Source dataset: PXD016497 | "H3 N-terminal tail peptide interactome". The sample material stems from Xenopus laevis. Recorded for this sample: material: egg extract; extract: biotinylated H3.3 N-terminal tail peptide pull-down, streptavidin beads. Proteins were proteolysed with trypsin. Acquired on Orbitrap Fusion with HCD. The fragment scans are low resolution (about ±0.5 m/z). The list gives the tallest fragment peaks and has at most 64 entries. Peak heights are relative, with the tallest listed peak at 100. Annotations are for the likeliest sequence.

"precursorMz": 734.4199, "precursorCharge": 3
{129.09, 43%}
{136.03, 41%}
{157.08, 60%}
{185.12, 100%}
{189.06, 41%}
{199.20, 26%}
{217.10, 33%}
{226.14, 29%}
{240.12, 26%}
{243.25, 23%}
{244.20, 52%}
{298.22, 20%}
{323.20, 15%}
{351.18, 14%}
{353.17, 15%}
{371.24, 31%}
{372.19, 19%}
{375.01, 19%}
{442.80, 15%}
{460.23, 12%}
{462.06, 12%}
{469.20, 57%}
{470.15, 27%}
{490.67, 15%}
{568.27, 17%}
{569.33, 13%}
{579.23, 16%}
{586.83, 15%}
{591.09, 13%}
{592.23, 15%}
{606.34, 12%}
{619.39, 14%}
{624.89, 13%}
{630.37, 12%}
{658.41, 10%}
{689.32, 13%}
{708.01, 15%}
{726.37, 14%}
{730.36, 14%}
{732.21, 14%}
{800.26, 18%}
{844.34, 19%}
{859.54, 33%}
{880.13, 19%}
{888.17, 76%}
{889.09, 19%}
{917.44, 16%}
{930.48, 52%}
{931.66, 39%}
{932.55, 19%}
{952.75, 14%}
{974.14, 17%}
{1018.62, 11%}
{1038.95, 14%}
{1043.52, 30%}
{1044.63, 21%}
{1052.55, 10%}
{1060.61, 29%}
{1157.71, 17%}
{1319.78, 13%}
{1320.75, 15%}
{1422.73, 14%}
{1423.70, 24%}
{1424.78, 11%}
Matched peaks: 244.20 -> y2; 469.20 -> y4; 568.27 -> y5; 859.54 -> y7; 930.48 -> y8; 1043.52 -> y9; 1319.78 -> y11; 1422.73 -> y12; 888.17 -> y16 2+; 952.75 -> y17 2+; 185.12 -> b2; 298.22 -> b3; 129.09 -> y1-H2O; 226.14 -> y2-H2O; 157.08 -> a2; 136.03 -> Y immonium; 931.66 -> y8 isotope; 1044.63 -> y9 isotope
Candidates, best first:
- ALIEPAALCYLLAYQVPKPK - 99%
Mods: none; Theoretical neutral mass: 2200.2330 Da; Mass error: +2.2 ppm; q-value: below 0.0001; Stretches of unproven order: A1-L2, P5-L8, Y10-L11, Y14-Q15, P17-K18, P19-K20